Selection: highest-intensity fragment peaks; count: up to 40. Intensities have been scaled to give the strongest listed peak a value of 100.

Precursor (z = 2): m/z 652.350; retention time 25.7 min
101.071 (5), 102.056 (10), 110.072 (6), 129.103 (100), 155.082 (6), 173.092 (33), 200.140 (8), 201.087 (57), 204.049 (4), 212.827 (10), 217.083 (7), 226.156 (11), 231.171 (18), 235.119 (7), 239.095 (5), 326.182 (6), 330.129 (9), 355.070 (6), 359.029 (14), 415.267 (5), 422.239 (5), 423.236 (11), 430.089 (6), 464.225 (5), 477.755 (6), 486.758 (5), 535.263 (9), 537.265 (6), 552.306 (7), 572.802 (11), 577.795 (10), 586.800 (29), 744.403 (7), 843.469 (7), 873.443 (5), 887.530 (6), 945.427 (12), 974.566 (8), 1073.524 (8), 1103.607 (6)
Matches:
1) AEESGGQKSAKVL (confident)
PTMs: none
Elemental formula: C54H94N16O21
Monoisotopic mass: 1302.6779 Da
Intensity explained: 49%
Protein: Proliferation marker protein Ki-67 (MKI67, P46013)
Protein positions: 3170-3182
Organism: Homo sapiens
Precursor neutral mass: 1302.685 Da
Residues the ladder does not order: A1-E2, G5-A10
Peak labels: y2 231.171 | y9 887.530 | y10 974.566 | y11 1103.607 | y11^2 552.306 | b2 201.087 | b3 330.129 | b10 945.427 | b11 1073.524 | b11^2 537.265 | b12^2 586.800 | b12-H2O^2 577.795 | a2 173.092 | internal AK 200.140 | internal ES 217.083 | internal KSAK 415.267 | Imm-Q 101.071 | Imm-E 102.056

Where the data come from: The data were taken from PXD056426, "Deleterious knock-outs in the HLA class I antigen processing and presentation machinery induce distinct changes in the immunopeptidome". organism=Homo sapiens. Experimental condition: strain: HAP1; material: cultured cells; extract: HLA class I immunopeptides (W6/32 immunoprecipitation). The workflow contained no protease digestion step. Data were collected with HCD fragmentation on Q Exactive HF.